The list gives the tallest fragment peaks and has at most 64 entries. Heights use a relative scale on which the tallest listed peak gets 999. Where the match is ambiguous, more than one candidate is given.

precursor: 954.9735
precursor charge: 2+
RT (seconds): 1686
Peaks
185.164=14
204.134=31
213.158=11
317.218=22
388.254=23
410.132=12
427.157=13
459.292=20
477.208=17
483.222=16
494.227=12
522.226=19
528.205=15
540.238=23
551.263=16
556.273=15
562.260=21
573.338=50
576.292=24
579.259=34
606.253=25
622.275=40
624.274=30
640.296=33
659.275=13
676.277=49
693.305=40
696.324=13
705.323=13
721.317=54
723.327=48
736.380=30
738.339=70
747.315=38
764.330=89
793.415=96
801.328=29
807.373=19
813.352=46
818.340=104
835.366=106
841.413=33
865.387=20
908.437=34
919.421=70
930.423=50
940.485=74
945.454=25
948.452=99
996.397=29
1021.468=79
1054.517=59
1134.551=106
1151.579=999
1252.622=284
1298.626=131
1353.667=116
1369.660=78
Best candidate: VLDNNTTPNFGYNAAIGK
Conf.: almost certain
Share of listed intensity explained: 54% | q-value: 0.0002 | From protein: Uncharacterized protein (PPAR00522_LOCUS17685, A0A7S0VJG3) | Location: 506-523 | Observed mass: 1907.932 Da | Residues the ladder does not order: V1-L2, D3-N5, G11-Y12, G17-K18
Fragment ions:
185.164  a2
204.134  y2
213.158  b2
317.218  y3
388.254  y4
459.292  y5
556.273  b5
573.338  y6
576.292  y11(2+)
640.296  b6-17
793.415  y8
940.485  y9
1054.517  y10
1134.551  y11-17
1151.579  y11
1252.622  y12
1353.667  y13

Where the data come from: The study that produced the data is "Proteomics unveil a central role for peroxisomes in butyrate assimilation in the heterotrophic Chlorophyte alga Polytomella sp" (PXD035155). Taxon: Polytomella sp. SAG 198.80. Conditions of this sample: strain: SAG 198.80; material: cells; medium: HBP medium with butyrate (1 gC/L); time: exponential growth phase. Proteins were cut into peptides with trypsin. The instrument was Q Exactive HF.